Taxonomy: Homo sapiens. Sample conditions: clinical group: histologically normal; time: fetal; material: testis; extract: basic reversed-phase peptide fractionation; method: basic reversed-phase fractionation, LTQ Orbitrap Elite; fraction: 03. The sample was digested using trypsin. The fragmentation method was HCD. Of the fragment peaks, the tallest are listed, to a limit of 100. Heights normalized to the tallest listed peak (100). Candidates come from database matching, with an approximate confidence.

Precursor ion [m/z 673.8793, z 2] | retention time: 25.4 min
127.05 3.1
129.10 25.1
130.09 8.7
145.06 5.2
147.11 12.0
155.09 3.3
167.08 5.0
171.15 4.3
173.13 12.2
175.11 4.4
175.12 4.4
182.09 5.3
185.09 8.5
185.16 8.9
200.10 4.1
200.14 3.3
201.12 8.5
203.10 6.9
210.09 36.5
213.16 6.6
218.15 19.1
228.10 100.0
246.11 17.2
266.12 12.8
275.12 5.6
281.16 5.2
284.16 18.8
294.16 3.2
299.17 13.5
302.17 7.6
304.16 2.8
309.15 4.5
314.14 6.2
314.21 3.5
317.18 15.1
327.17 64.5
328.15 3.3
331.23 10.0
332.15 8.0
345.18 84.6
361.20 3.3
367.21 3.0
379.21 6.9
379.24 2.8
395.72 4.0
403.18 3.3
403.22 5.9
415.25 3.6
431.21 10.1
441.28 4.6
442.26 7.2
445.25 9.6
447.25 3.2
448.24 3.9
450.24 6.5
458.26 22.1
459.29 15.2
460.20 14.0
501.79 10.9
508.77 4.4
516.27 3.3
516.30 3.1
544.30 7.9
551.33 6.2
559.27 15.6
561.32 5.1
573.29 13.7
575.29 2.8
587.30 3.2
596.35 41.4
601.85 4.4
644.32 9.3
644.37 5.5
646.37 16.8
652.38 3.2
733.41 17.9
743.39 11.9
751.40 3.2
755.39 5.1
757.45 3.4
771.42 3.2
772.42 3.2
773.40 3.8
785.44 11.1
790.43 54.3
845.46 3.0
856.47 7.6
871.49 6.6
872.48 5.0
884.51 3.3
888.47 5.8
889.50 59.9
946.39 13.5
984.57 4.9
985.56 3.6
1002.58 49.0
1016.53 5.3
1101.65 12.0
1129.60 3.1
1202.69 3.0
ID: [+43.0058]-TTVIVGHHQLAK
Assignment confidence: secure
Next best: nothing close
Modified residues: carbamylation on the N-terminus | Precursor mass error: -1.9 ppm | Taxon: Homo sapiens | Precursor neutral mass: 1345.744 Da
Peak annotations:
mz,ion
129.10,y1-H2O
130.09,y1-NH3
145.06,b1
147.11,y1
185.16,internal VI-CO
200.14,y2-H2O
201.12,y2-NH3
213.16,internal VI
218.15,y2
228.10,b2-H2O
246.11,b2
266.12,internal HQ
275.12,internal HH
294.16,internal VGH
314.21,y3-NH3
317.18,a3
327.17,b3-H2O
331.23,y3
332.15,internal GHH
345.18,b3
367.21,y6^2+
379.21,internal HQL
395.72,y7^2+
403.18,internal HHQ
431.21,internal VGHH
441.28,y4-H2O
442.26,y4-NH3
445.25,y8^2+
450.24,internal HQLA
458.26,b4
459.29,y4
460.20,internal GHHQ
501.79,y9^2+
508.77,b9^2+
516.27,internal HHQL
551.33,y10^2+
596.35,y5
601.85,y11^2+
733.41,y6
751.40,b7
773.40,y7-NH3
790.43,y7
872.48,y8-NH3
888.47,b8
889.50,y8
985.56,y9-NH3
1002.58,y9
1016.53,b9
1101.65,y10
1129.60,b10
1202.69,y11